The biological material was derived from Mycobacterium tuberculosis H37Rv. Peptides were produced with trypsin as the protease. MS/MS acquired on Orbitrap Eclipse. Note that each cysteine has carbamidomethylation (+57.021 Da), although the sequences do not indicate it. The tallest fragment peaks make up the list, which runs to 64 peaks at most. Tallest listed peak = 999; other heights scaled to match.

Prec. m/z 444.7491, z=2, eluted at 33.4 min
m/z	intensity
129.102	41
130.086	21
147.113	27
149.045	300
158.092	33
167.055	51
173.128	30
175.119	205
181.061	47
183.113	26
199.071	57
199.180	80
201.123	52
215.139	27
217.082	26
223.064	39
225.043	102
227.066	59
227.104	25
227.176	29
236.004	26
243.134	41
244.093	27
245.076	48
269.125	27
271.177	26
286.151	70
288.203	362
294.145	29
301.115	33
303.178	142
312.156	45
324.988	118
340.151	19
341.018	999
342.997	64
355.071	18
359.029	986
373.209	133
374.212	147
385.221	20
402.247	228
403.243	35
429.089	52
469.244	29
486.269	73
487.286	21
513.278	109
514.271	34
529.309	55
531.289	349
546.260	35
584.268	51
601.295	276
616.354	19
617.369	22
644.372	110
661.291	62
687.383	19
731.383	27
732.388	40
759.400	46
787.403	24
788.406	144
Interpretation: RTLDDIR
Confidence: 0.99
Mods: none
Elemental formula: C36H65N13O13
Calculated mass: 887.4825 Da
Bonds covered: 4 of 6
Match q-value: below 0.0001
Protein's organism: Mycobacterium tuberculosis
Precursor neutral mass: 887.484 Da
Residues the ladder does not order: T2-D4
Explained peaks:
129.102	41	none
130.086	21	none
147.113	27	none
149.045	300	none
158.092	33	y1-NH3
167.055	51	none
173.128	30	none
175.119	205	y1
181.061	47	none
183.113	26	none
199.071	57	none
199.180	80	none
201.123	52	none
215.139	27	none
217.082	26	none
223.064	39	none
225.043	102	none
227.066	59	none
227.104	25	none
227.176	29	none
236.004	26	none
243.134	41	none
244.093	27	none
245.076	48	none
269.125	27	none
271.177	26	y2-NH3
286.151	70	none
288.203	362	y2
294.145	29	none
301.115	33	none
303.178	142	none
312.156	45	none
324.988	118	none
340.151	19	none
341.018	999	none
342.997	64	none
355.071	18	none
359.029	986	none
373.209	133	none
374.212	147	none
385.221	20	y3-H2O
402.247	228	none
403.243	35	none
429.089	52	none
469.244	29	b4-NH3
486.269	73	b4
487.286	21	none
513.278	109	none
514.271	34	none
529.309	55	none
531.289	349	none
546.260	35	none
584.268	51	b5-NH3
601.295	276	b5
616.354	19	none
617.369	22	none
644.372	110	none
661.291	62	none
687.383	19	none
731.383	27	none
732.388	40	y6
759.400	46	none
787.403	24	none
788.406	144	none
Another precursor seems to contribute: EDIEVQR, 2+, precursor 444.72. Ions: b2 245.08, y2 303.18, y3 402.25, y4 531.29, y5 644.37, y6 759.40